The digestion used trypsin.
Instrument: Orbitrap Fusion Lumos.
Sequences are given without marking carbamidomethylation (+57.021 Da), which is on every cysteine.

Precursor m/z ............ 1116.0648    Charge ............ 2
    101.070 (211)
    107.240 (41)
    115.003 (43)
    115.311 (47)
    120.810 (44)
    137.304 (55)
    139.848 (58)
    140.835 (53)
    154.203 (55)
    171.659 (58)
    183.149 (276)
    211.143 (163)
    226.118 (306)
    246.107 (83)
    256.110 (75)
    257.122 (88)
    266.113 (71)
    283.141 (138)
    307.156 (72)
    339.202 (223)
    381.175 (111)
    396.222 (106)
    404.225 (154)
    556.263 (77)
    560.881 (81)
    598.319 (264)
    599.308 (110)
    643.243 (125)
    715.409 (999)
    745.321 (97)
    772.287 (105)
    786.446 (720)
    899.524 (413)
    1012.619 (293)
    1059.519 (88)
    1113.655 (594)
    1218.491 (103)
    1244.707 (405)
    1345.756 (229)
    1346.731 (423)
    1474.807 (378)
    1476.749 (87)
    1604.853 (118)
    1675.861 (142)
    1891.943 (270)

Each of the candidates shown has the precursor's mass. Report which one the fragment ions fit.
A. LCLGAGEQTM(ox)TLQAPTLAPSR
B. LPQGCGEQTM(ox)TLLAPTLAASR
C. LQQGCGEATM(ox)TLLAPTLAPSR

Chosen: B (LPQGCGEQTM(ox)TLLAPTLAASR). Matching b and y ions: 1 for A, 11 for B and 1 for C.

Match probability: 0.99
Fragment assignments: Q immonium (101.070); a2 (183.149); b2 (211.143); int. PQ (226.118); int. PQG (283.141); b3 (339.202); b4 (396.222); y4 (404.225); y7 (715.409); y8 (786.446); y9 (899.524); y10 (1012.619); y20^2 (1059.519); y11 (1113.655); y16 (1675.861)